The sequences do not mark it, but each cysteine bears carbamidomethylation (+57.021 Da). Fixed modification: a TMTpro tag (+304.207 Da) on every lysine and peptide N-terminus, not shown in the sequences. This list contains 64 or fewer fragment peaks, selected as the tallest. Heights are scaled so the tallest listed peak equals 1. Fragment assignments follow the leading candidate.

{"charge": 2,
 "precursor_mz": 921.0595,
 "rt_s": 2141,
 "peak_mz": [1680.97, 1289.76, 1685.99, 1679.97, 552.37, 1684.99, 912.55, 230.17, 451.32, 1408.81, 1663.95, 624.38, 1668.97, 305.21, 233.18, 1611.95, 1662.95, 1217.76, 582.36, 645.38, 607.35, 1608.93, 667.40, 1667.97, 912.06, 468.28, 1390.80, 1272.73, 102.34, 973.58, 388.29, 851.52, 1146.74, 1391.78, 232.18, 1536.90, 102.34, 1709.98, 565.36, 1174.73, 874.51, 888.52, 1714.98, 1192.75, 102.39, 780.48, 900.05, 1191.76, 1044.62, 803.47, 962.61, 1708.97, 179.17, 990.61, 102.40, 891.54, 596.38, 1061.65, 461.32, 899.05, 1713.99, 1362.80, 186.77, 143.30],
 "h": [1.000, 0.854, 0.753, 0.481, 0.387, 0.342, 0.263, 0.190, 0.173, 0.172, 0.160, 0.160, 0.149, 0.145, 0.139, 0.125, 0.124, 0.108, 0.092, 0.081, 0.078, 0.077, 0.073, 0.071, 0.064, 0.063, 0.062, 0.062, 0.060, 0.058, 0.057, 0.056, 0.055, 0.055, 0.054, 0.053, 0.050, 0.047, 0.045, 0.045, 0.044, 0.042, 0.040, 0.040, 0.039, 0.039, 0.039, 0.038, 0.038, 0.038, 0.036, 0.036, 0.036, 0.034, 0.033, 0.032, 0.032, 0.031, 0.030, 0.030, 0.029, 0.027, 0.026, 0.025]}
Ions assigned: y1 at 451.32; y2 at 552.37; y3 at 667.40; y4 at 780.48; y5 at 851.52; b1 at 468.28; b2 at 624.38; b5 at 891.54; b6 at 990.61; b7 at 1061.65; b8 at 1174.73; b9 at 1289.76; b9 2+ at 645.38; b10 at 1390.80; b2-NH3 at 607.35; b4-NH3 at 803.47; b5-NH3 at 874.51; b6-NH3 at 973.58; b7-NH3 at 1044.62; b9-NH3 at 1272.73; a2 at 596.38; a6 at 962.61; a8 at 1146.74; a10 at 1362.80; prec-H2O 2+ at 912.06; prec-NH3 2+ at 912.55; whole tag at 305.21
Match: YRPVAVALDTK
How sure: near certain, 99%
Monoisotopic mass: 1840.1068 Da
Precursor mass error: -1.3 ppm
Explained intensity: 38%
Bond coverage: 8 of 10
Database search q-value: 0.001
Source protein: Pyruvate kinase PKM (PKM, P14618)
Protein positions: 105-115
Observed mass: 1840.104 Da
Specificity: one end was not made by the enzyme

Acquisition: The sample originates from Homo sapiens. The proteins were cleaved with trypsin. Instrument: Q Exactive HF; fragmentation: HCD.